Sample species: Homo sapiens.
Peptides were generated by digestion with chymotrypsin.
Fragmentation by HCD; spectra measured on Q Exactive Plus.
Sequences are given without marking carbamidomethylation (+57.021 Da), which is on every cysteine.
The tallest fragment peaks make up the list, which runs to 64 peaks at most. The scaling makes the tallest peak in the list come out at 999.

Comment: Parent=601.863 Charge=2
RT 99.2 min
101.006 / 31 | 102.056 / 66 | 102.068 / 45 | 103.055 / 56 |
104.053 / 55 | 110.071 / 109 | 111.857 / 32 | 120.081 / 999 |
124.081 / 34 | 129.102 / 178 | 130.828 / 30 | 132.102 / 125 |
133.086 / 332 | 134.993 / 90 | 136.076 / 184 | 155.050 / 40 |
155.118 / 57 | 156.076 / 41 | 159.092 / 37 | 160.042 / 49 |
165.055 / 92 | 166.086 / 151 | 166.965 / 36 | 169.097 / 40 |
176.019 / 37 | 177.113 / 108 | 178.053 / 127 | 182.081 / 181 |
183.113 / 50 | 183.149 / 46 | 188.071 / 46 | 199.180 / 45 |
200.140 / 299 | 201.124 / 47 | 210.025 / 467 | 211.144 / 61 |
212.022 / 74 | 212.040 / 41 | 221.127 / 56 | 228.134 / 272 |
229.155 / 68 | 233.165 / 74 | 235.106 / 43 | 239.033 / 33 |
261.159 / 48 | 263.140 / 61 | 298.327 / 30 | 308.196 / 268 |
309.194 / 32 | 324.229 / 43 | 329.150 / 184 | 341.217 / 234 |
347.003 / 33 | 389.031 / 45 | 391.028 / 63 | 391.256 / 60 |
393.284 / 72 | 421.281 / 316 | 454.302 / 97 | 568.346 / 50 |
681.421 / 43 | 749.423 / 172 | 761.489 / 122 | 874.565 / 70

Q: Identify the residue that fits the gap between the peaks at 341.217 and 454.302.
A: The gap amounts to 113.085; the matching residue is leucine or isoleucine (L/I) at residue mass 113.084.

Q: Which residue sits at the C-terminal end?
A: Tyrosine, Y.

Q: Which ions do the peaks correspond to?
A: 182.081: y1 +Y, 329.150: y2 +F, 749.423: y6, 228.134: b2 +NI, 341.217: b3 +L, 454.302: b4 +L, 761.489: b7 +PPI, 200.140: a2, 308.196: internal LPP, 324.229: internal LLP, 421.281: internal LLPP, 568.346: internal PPIIF, 120.081: imm. F, 136.076: imm. Y

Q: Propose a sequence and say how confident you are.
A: NILLPPIIFY
ID confidence: 99%
Not ruled out: none

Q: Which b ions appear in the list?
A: b2, b3, b4 and b7.